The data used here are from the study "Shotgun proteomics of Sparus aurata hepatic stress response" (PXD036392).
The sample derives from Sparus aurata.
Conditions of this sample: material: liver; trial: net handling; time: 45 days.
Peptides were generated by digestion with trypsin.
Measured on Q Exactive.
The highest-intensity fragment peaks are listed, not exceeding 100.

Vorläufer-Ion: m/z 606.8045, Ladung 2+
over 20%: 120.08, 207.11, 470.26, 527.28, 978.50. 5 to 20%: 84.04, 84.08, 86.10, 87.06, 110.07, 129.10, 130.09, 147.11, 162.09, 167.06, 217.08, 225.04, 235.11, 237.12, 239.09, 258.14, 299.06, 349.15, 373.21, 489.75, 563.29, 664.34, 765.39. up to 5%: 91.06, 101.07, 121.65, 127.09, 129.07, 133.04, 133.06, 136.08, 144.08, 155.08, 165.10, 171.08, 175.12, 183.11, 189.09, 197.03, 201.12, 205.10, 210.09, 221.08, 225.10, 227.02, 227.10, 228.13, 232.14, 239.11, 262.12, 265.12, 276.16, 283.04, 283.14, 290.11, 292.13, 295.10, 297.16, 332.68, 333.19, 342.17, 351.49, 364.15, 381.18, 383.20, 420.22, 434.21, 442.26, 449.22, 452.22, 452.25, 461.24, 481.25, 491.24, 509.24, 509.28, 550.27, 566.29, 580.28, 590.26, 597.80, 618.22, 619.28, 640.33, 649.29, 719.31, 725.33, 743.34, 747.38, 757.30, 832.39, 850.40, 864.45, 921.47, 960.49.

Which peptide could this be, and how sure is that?
SFGGVTHGPPEK
Est. probability: 0.99

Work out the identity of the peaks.
207.11 [a2], 120.08 [Imm-F], 527.28 [y5], 978.50 [y10], 470.26 [y4], 489.75 [y10 2+], 765.39 [y7], 84.08 [Imm-K-NH3], 373.21 [y3], 235.11 [b2], 129.10 [y1-H2O], 147.11 [y1], 110.07 [Imm-H], 130.09 [y1-NH3], 664.34 [y6], 563.29 [y11 2+], 349.15 [b4], 84.04 [Imm-E-H2O], 258.14 [y2-H2O], 921.47 [y9], 383.20 [y7 2+], 864.45 [y8], 743.34 [b8], 292.13 [b3], 509.28 [y5-H2O], 155.08 [int. GP], 381.18 [int. GPPE], 276.16 [y2], 461.24 [y9 2+], 227.10 [int. PE], 239.11 [int. TH], 725.33 [b8-H2O], 960.49 [y10-H2O], 332.68 [y6 2+], 183.11 [int. VT-H2O], 452.25 [y4-H2O], 127.09 [int. GP-CO], 262.12 [int. FGG], 747.38 [y7-H2O], 205.10 [int. FG], 597.80 [precursor-H2O 2+], 201.12 [int. VT]

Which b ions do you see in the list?
b2, b3, b4 and b8.

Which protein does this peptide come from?
Very long-chain specific acyl-CoA dehydrogenase, mitochondrial (ACADVL, A0A671WET0), residues 291 to 302.

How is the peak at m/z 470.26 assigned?
m/z: 470.26 | Ion: y4 | Description: the last 4 residues (PPEK), charge 1+

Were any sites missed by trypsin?
It has none.